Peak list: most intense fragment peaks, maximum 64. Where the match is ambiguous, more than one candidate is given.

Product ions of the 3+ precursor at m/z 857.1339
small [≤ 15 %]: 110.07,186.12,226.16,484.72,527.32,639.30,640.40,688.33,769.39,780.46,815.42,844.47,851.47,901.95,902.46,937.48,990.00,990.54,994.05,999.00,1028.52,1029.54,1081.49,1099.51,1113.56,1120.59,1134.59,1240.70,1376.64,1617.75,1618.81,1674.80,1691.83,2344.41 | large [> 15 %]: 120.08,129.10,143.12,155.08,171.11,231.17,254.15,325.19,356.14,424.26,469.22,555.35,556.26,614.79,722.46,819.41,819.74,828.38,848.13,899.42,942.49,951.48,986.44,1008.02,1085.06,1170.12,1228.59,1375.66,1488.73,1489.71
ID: MSHISTGGGASLEFLEGKVLPGVAVL
Reliability: 0.99
Could also be: -
Monoisotopic mass: 2568.3622 Da
Error: +6.9 ppm
Bonds covered: 18 of 25
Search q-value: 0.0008
Peptide ends: one end was not made by the enzyme
Ions assigned: 110.07 [H immonium] | 120.08 [F immonium] | 143.12 [internal-VA-CO] | 155.08 [internal-PG] | 171.11 [internal-VA] | 186.12 [internal-GK] | 231.17 [y2] | 254.15 [internal-PGV] | 325.19 [internal-PGVA] | 356.14 [b3] | 424.26 [internal-PGVAV] | 469.22 [b4] | 484.72 [b11-H2O++] | 555.35 [y6] | 556.26 [b5] | 614.79 [b13++] | 639.30 [b6-H2O] | 688.33 [b14++] | 828.38 [b9] | 851.47 [precursor-NH3+++] | 899.42 [b10] | 901.95 [b18++] | 942.49 [b19-H2O++] | 951.48 [b19++] | 986.44 [b11] | 999.00 [b20-H2O++] | 1008.02 [b20++] | 1081.49 [b12-H2O] | 1085.06 [b22++] | 1099.51 [b12] | 1134.59 [b23++] | 1170.12 [b24++] | 1228.59 [b13] | 1375.66 [b14] | 1488.73 [b15] | 1617.75 [b16] | 1674.80 [b17]

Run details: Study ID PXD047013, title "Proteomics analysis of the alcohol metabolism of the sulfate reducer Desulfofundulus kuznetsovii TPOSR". The sample analysed here came from Desulfofundulus sp. TPOSR. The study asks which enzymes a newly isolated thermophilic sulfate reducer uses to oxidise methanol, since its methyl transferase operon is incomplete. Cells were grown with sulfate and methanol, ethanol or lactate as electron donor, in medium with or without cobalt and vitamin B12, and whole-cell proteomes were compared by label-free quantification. Recorded for this sample: strain: TPOSR (DSM 110707); genome: GCF_011393055.1; material: cells; treatment: lactate (20 mM) as electron donor; time: mid-exponential phase. Cleavage enzyme: trypsin. Instrument and fragmentation method: Orbitrap Exploris 480, HCD.